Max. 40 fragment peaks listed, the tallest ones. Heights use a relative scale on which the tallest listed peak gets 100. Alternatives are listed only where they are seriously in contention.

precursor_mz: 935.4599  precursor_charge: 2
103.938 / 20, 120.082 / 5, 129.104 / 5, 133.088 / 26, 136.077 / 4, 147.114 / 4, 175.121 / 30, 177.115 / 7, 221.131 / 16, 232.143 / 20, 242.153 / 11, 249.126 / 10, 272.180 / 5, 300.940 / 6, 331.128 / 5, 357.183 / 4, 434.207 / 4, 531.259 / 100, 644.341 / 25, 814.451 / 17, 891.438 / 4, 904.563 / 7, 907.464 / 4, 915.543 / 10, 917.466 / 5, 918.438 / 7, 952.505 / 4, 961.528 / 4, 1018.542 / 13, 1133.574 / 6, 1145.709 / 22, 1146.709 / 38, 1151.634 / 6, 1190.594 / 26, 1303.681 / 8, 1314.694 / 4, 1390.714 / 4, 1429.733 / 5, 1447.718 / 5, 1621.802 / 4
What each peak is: y1 = 175.121; y2 = 232.143; y4 = 434.207; y5 = 531.259; y6 = 644.341; y8 = 814.451; y9 = 961.528; y10 = 1018.542; y11 = 1133.574; y12 = 1190.594; y13 = 1303.681; y14 = 1390.714; y17 = 1621.802; b2 = 249.126; y15-H2O = 1429.733; a2 = 221.131; F immonium = 120.082
Best hit: TFSSGSLGDGFGIIPSDGR [highly likely, 90%]
PTMs: none
Formula: C81H124N22O29
Calculated mass: 1868.8905 Da
Precursor mass error: +7.9 ppm
Explained intensity: 58%
Cleavages seen: 13 of 18
Precursor neutral mass: 1868.905 Da
Order not fixed by the main ion series: T1-F2, S3-G5, G12-I13, S16-D17

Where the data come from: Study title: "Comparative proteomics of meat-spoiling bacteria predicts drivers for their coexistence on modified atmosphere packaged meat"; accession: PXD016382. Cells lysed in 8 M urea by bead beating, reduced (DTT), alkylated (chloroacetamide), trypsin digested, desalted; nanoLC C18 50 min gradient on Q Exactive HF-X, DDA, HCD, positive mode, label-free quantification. Conditions of this sample: material: bacterial cells; medium: meat simulation medium; time: exponential growth phase. Proteins were cut into peptides with trypsin. MS instrument: Q Exactive HF-X | fragmentation: HCD.